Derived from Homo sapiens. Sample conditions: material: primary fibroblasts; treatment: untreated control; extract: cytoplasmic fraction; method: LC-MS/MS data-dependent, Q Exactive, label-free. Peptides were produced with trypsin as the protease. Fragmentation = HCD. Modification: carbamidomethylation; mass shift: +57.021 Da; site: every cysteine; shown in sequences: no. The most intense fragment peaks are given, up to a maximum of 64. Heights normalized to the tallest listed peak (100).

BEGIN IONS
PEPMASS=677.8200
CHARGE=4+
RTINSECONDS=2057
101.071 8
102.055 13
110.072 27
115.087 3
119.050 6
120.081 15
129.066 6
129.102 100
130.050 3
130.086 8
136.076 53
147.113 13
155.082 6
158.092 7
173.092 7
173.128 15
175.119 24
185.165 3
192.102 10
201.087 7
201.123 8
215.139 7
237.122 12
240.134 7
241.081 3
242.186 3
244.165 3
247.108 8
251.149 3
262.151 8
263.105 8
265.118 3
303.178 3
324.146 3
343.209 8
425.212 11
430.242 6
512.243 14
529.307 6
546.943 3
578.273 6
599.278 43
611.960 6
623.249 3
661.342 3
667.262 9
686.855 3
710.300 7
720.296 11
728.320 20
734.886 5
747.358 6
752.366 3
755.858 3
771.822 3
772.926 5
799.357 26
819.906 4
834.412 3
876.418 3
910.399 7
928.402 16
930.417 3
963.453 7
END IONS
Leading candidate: LKEEGN[+0.9840]EQFKKGDYIEAESSYSR
Probability: 55%
Next best: LKEEGNEQ[+0.9840]FKKGDYIEAESSYSR, 25%; LKEEGNEQFKKGDYIEAESSYSR picked at isotope +1, 10%
Protein match: Tetratricopeptide repeat protein 1 (TTC1, Q99614); Measured neutral mass: 2707.251 Da
Peaks accounted for for the first candidate: imm(Y) (136.08) | y5 (599.28) | y7 (799.36) | y1 (175.12) | y6 (728.32) | y8 (928.40) | imm(F) (120.08) | y4 (512.24) | imm(E) (102.06) | y3 (425.21) | y2 (262.15) | imm(Q) (101.07) | y8-H2O (910.40) | y1-NH3 (158.09) | b2 (242.19)